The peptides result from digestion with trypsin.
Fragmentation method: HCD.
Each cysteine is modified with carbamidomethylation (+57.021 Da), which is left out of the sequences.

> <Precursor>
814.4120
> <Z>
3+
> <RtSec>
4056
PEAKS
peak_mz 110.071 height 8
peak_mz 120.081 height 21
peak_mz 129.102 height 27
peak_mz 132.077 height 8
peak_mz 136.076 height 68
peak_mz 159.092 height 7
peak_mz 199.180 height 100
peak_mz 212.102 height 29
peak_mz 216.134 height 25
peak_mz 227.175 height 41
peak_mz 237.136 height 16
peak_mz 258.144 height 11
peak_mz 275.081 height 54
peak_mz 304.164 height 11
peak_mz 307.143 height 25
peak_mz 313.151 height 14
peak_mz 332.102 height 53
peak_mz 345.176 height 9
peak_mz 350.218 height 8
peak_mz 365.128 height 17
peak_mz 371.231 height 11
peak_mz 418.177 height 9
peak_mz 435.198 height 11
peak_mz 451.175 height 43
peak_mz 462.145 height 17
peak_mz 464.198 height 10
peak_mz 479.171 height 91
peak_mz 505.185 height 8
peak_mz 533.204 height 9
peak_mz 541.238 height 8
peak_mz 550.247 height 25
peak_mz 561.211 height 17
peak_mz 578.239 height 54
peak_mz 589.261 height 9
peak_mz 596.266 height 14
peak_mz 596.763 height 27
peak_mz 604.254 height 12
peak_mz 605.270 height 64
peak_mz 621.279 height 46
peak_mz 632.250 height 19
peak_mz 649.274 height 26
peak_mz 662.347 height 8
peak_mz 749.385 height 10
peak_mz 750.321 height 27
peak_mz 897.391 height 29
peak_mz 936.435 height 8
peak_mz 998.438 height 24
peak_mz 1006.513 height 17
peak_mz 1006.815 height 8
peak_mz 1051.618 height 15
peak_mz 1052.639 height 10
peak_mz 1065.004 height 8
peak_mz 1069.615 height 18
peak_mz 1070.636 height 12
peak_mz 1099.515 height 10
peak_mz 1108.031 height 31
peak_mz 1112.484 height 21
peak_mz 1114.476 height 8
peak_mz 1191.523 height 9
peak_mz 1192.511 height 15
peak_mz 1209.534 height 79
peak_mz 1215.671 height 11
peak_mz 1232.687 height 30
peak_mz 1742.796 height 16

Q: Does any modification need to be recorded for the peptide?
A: Modifications to report: none.

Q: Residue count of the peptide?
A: Length: 21 residues.

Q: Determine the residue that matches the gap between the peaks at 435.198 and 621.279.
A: Gap: 186.081 | Match: tryptophan (W) | Residue mass: 186.079

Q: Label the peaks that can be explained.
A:
* 120.081 = imm. F
* 129.102 = y1-H2O
* 136.076 = imm. Y
* 159.092 = imm. W
* 199.180 = a2
* 212.102 = int(PN)
* 216.134 = int(SK)
* 227.175 = b2
* 258.144 = int(LSG)
* 307.143 = y2
* 313.151 = int(PNT)
* 345.176 = int(SGLS)
* 350.218 = b7^2
* 371.231 = b4
* 418.177 = y3-NH3
* 435.198 = y3
* 589.261 = int(PNTFE)
* 596.266 = y9-H2O^2
* 596.763 = y9-NH3^2
* 604.254 = y4-NH3
* 605.270 = y9^2
* 621.279 = y4
* 750.321 = y5
* 897.391 = y6
* 998.438 = y7
* 1051.618 = b11-H2O
* 1069.615 = b11
* 1099.515 = y19-NH3^2
* 1108.031 = y19^2
* 1112.484 = y8
* 1191.523 = y9-H2O
* 1192.511 = y9-NH3
* 1209.534 = y9
* 1215.671 = b12-NH3
* 1232.687 = b12
* 1742.796 = y14

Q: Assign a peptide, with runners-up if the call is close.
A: LLSGLSKPVSSYPNTFEWQCK
Certainty: 0.99

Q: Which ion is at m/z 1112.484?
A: The annotation at m/z 1112.484 is y8, which stands for the last 8 residues (NTFEWQCK), charge 1+.

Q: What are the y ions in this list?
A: y2, y3, y4, y5, y6, y7, y8, y9, y14 and y19.

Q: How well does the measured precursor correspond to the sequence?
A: Calc. m/z 814.4105, error +1.8 ppm.